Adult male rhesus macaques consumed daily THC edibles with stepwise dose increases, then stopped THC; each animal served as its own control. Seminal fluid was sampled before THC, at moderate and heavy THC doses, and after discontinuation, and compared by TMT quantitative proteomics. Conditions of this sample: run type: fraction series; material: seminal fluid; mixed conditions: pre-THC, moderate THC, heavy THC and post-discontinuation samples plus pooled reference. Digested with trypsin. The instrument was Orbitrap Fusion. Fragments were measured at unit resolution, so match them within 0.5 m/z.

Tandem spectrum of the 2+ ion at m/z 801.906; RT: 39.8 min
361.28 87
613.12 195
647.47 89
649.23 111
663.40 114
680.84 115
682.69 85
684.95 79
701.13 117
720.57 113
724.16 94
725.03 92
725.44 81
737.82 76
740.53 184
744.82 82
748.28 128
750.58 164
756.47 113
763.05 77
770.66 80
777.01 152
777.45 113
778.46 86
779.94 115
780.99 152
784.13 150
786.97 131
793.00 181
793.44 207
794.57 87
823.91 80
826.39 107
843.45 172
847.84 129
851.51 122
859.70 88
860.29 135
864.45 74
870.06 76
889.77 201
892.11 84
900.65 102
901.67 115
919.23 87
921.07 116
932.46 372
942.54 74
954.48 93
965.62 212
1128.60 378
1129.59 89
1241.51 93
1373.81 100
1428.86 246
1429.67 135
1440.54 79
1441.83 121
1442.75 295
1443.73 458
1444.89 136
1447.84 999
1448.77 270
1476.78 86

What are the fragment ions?
y(3) +GER = 361.28; y(6) +SNT = 663.40; y(7) +Y = 826.39; y(8) +Q = 954.48; y(10) +SS = 1128.60; y(11) +I = 1241.51; b(4) = 649.23; b(5) +Q = 777.45; b(11) = 1428.86; precursor-H2O 2+ = 793.00; y(10) iso1 = 1129.59; b(11) iso1 = 1429.67

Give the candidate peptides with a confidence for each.
[+304.2071]-GISSQYSNTGER (confidence 99%)

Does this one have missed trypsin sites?
No missed cleavages.

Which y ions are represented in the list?
y3, y6, y7, y8, y10 and y11.